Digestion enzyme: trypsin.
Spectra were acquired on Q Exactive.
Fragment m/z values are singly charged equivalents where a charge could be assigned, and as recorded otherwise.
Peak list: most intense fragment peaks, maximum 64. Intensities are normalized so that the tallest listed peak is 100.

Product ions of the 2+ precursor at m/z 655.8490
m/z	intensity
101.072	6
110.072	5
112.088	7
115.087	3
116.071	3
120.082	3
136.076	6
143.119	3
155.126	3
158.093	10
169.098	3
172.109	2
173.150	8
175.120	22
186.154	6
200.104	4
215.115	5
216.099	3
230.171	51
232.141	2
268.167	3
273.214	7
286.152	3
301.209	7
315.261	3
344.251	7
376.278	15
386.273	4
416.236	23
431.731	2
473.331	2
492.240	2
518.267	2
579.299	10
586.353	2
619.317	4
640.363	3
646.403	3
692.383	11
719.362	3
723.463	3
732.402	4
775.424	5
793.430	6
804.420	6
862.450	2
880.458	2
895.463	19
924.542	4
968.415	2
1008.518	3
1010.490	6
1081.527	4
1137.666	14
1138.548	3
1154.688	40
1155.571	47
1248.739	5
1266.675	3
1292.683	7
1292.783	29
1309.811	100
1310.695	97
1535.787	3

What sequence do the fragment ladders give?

The precursor has m/z 655.8490 and charge 2+, which gives a neutral mass of 1309.683 Da.

y ladder, starting at 19.018 for water plus a proton, read from the C-terminus:
y1 175.120: +156.102 = R
y2 232.141: +57.021 = G
y 518.267: +286.126 = an open gap
y 619.317: +101.050 = T
y 732.402: +113.085 = L/I
y 895.463: +163.061 = Y
y 1010.490: +115.027 = D
Spacing between the final y ion and MH+: 300.20 = A with the terminal +229.16

Series: b; read from: N-terminus; start: a proton (1.007):
b1 301.209: +300.202 = A with the terminal +229.16
b2 416.236: +115.027 = D
b3 579.299: +163.063 = Y
b4 692.383: +113.084 = L/I
b5 793.430: +101.047 = T
b6 880.458: +87.028 = S
b7 1008.518: +128.060 = Q
From the final b ion to the whole peptide (MH+ minus water): 284.16 = a gap (could be Q + R, in either order)

The complement of y 232.141 lies 71.04 from b 1008.518: A

The peptide (+229.16)-ADYLTSQAGR is the match, with a theoretical mass of 1309.683 Da. These steps cannot tell L from I.

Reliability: 0.99
Peak labels: y1 (175.12), y2 (232.14), y5 (518.27), y6 (619.32), y7 (732.40), y8 (895.46), y9 (1010.49), b1 (301.21), b2 (416.24), b3 (579.30), b4 (692.38), b5 (793.43), b6 (880.46), b7 (1008.52), y1-NH3 (158.09), y2-NH3 (215.12), y3-NH3 (286.15), b5-H2O (775.42), b6-H2O (862.45), a1 (273.21), precursor (1310.70), Imm-Q (101.07), Imm-R-NH3 (112.09), Imm-Y (136.08), tag ion (230.17)